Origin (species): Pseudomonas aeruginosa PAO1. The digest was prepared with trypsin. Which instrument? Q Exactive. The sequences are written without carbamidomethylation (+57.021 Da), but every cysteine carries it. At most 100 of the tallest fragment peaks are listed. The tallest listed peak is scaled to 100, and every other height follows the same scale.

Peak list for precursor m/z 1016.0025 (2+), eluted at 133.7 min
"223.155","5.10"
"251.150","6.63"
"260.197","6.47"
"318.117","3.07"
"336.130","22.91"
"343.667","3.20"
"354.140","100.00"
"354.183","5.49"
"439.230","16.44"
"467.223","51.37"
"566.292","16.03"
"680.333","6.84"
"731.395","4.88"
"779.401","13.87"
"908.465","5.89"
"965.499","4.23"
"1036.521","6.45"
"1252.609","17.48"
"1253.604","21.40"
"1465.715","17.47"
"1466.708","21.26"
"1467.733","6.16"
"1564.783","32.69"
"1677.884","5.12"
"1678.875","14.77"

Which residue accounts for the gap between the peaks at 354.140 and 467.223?
The gap amounts to 113.083; the matching residue is leucine or isoleucine (L/I) at residue mass 113.084.

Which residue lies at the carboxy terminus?
That is lysine (K).

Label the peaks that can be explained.
223.155  internal HI-CO
251.150  internal HI
260.197  y_2
336.130  b_3-H2O
354.140  b_3
439.230  a_4
467.223  b_4
566.292  b_5
680.333  b_6
731.395  y_6
779.401  b_7
965.499  y_8
1036.521  y_9
1252.609  y_11
1253.604  y_11 M+1
1465.715  y_13
1466.708  y_13 M+1
1564.783  y_14
1677.884  y_15

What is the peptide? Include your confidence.
1. SEHIVNVTDASFEQDVLK (99%)

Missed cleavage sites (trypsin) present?
No.